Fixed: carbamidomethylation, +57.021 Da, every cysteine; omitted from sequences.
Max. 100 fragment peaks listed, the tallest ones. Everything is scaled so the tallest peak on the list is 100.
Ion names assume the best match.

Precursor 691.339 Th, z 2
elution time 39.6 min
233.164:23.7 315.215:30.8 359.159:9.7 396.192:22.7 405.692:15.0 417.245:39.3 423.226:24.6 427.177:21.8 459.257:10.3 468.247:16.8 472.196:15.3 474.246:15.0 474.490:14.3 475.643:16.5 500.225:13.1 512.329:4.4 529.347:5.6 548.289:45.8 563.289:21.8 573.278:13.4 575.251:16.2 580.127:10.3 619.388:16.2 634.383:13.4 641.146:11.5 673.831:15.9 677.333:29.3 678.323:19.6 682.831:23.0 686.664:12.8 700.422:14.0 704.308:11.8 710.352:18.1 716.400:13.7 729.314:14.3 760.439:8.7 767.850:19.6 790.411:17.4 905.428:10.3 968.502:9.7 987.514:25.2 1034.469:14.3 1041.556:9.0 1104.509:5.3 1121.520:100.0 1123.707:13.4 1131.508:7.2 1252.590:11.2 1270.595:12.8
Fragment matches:
417.245: y3 +LER
548.289: y4 +M
677.333: y5 +E
790.411: y6 +L
905.428: y7 +D
1034.469: y8 +E
1121.520: y9 +S
1104.509: y9-NH3
233.164: a2
682.831: parent-NH3²⁺
Likeliest peptide: IFSEDLEMLER (0.99)
Calculated monoisotopic mass: 1380.6595 Da; Explained intensity: 35%; Cleavages seen: 7 of 10; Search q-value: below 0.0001; Source protein: Vanillate demethylase oxygenase subunit A vanA (vanA, A0A0H3CAL1); Taxon: Caulobacter vibrioides; Precursor neutral mass: 1380.663 Da; Order not shown by the fragments: I1-F2, L9-R11

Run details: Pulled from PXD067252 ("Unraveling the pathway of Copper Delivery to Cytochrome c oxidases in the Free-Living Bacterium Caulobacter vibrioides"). The sample was sourced from Caulobacter vibrioides NA1000. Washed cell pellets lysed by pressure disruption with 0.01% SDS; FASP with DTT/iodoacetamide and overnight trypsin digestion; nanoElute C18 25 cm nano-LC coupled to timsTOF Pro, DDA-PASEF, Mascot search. The protein sample was treated with trypsin for digestion. Spectra were acquired on timsTOF Pro.